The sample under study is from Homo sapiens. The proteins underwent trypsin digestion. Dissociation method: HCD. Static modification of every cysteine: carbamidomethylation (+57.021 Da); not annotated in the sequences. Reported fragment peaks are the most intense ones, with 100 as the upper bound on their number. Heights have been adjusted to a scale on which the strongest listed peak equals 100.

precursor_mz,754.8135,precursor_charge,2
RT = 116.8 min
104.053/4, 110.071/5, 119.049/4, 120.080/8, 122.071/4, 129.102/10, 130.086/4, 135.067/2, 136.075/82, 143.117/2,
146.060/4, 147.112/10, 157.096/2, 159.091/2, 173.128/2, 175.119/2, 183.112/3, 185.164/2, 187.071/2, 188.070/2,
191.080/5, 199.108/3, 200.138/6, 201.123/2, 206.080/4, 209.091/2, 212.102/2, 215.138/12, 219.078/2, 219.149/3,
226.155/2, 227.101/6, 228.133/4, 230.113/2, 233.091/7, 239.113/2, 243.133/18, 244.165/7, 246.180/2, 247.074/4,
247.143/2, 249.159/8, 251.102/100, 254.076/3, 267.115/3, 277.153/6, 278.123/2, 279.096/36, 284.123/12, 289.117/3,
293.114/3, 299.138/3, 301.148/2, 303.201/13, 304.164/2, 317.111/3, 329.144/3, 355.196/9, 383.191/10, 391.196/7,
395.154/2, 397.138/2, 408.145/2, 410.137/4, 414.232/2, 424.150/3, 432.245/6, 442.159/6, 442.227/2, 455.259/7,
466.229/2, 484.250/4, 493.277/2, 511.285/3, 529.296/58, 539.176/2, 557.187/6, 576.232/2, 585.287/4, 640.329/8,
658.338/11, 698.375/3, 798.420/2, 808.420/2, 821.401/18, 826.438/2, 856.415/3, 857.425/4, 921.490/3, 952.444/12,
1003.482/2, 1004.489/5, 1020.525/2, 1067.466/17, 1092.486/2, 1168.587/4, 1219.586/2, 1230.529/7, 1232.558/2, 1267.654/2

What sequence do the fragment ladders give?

Precursor m/z 754.8135, charge 2+, neutral mass 1507.612 Da.

y series read C-terminus first; origin at water plus a proton (19.018):
y1 147.112: +128.094 = K
y2 246.180: +99.068 = V
y3 303.201: +57.021 = G
y4 432.245: +129.044 = E
y5 529.296: +97.051 = P
y6 658.338: +129.042 = E
y7 821.401: +163.063 = Y
y8 952.444: +131.043 = M
y9 1067.466: +115.022 = D
y10 1230.529: +163.063 = Y
Going from the last y ion to the whole peptide (MH+): 278.09 = a gap, perhaps D + Y, or F + M, or M + M(+15.99)

b series | from N-terminus | start H+ (1.007):
b2 279.096: +278.089 = a gap, perhaps D + Y, or M + M(+15.99)
b3 442.159: +163.063 = Y
b4 557.187: +115.028 = D

Result: {278.089}YDMYEPEGVK, incomplete where a mass is shown.

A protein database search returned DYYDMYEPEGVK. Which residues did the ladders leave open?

278.089 = DY (calculated 278.090)
The whole peptide comes to 1507.618 Da, against 1507.612 measured.

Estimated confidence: confident
Labelled peaks:
104.053	M immonium
129.102	y1-H2O
130.086	y1-NH3
136.075	Y immonium
147.112	y1
157.096	internal GV
187.071	internal EG
199.108	internal EP-CO
209.091	internal EP-H2O
219.078	internal DM-CO
227.101	internal EP
246.180	y2
247.074	internal DM
251.102	a2
279.096	b2
284.123	internal PEG
293.114	internal YE
303.201	y3
383.191	internal PEGV
410.137	internal YDM
414.232	y4-H2O
424.150	b3-H2O
432.245	y4
442.159	b3
511.285	y5-H2O
529.296	y5
539.176	b4-H2O
557.187	b4
640.329	y6-H2O
658.338	y6
821.401	y7
952.444	y8
1067.466	y9
1230.529	y10